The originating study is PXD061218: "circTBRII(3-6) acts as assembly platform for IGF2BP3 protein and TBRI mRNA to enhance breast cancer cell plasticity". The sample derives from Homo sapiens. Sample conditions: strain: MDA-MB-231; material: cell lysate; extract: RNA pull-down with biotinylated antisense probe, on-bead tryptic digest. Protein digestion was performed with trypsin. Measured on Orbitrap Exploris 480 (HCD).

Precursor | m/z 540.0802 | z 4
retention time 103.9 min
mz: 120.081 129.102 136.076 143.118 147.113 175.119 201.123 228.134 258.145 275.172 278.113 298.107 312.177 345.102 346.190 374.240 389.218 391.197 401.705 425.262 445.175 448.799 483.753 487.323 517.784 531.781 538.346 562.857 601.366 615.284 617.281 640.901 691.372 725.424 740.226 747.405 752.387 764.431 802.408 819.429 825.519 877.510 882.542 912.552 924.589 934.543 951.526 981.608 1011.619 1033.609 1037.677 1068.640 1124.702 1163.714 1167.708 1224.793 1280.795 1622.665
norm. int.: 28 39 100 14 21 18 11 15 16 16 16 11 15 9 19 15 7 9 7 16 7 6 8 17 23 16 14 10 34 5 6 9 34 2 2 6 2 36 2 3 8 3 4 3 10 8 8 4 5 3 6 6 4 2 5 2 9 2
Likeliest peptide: LKLNKDIVISVGIYNLVQK
Confidence in the match: 99%
Modifications: none
Molecular formula: C100H173N25O27
Theoretical neutral mass: 2156.2933 Da
Precursor error: -0.7 ppm
Explained intensity: 57%
Backbone bonds with an ion: 12 of 18
Taxon: Homo sapiens
Order not fixed by the main ion series: L1-I7
Peak identities:
ion	m/z
imm. Y	136.076
y1-H2O	129.102
y6	764.431
y5	601.366
y1	147.113
y4	487.323
y2	275.172
int YN	278.113
y2-NH3	258.145
y3	374.240
int LN	228.134
int IS	201.123
b8	924.589
b10(2+)	562.857
int IYN	391.197
b12	1280.795
b12(2+)	640.901
y8	934.543
b7	825.519
y6-NH3	747.405
b9	1037.677
b10	1124.702
y9	1033.609
y7	877.510